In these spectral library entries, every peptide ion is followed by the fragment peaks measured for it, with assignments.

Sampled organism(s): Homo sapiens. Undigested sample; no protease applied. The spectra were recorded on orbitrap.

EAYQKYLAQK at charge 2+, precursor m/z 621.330
86.10(9) = imm(L/I)
101.07(24) = imm(Q)
102.06(7) = a1
129.10(47) = y1-H2O
130.09(22) = y1-NH3
136.08(100) = imm(Y)
147.11(40) = y1
155.08(12)
173.09(30) = a2
175.12(4)
181.10(10)
183.08(15) = b2-H2O
200.10(7) = int. AQ
201.09(29) = b2
207.11(7)
217.91(3)
239.15(11)
240.13(19)
257.16(17) = y2-H2O
258.14(25) = y2-NH3
275.17(12) = y2
277.16(5) = int. YL
292.13(27) = int. YQ
311.17(5)
318.14(8)
346.14(9) = b3-H2O
346.21(33) = y3
363.17(8) = int. AYQ
364.15(6) = b3
403.20(6)
430.75(6)
431.25(8) = y7-NH3²⁺
442.72(7)
446.22(5)
459.29(16) = y4
474.20(5) = b4-H2O
476.28(6) = int. KYLA
499.27(4)
528.29(5)
557.31(4)
583.29(3) = int. YQKY
587.32(8)
603.81(11)
604.34(13)
605.34(7) = y5-NH3
715.38(4)
733.42(7) = y6-NH3
747.34(4)
750.45(59) = y6
765.35(20) = b6-H2O
767.40(6)
783.37(10) = b6
860.49(4)
861.49(26) = y7-NH3
878.51(30) = y7
895.43(3)
896.45(11) = b7
949.48(9) = b8-H2O
967.49(9) = b8
1006.53(5)
1041.57(74) = y8
1112.61(22) = y9
1223.64(79)
1241.64(78)
How sure: very high